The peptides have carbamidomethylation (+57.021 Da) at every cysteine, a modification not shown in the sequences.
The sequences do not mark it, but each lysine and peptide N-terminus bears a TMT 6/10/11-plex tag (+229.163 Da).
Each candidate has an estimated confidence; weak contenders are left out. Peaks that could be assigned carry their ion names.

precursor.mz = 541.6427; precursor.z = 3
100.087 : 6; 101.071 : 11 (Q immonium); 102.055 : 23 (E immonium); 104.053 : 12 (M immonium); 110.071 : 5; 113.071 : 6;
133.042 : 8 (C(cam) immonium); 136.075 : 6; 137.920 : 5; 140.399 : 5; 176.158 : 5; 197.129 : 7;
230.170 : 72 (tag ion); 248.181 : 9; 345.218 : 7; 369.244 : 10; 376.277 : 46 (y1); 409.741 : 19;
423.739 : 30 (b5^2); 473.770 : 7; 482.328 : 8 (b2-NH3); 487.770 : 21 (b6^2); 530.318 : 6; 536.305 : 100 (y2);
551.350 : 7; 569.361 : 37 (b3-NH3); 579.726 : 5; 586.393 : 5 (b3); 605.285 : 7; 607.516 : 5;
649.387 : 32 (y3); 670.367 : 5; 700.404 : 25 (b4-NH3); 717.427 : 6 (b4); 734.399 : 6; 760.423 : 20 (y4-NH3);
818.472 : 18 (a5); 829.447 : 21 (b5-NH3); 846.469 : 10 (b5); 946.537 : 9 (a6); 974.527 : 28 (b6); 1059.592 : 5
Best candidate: RLSMEQICK 0.99
PTMs: only the fixed ones; Chemical formula: C63[13C]8H125N17[15N]2O19S2; Monoisotopic mass: 1621.9050 Da; Error: +0.8 ppm; Explained intensity: 79%; Bonds covered: 6 of 8; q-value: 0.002; Species: Homo sapiens; Order taken from the database: R1-S3

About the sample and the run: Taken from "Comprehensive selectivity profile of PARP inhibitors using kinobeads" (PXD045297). The sample is from Homo sapiens. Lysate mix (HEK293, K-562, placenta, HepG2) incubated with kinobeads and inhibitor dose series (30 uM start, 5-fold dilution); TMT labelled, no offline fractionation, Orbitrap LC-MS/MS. Sample conditions: material: lysate mix of HEK293, K-562, HepG2 cells and placenta; method: kinobeads pull-down, TMT labelled. Digestion was done with trypsin.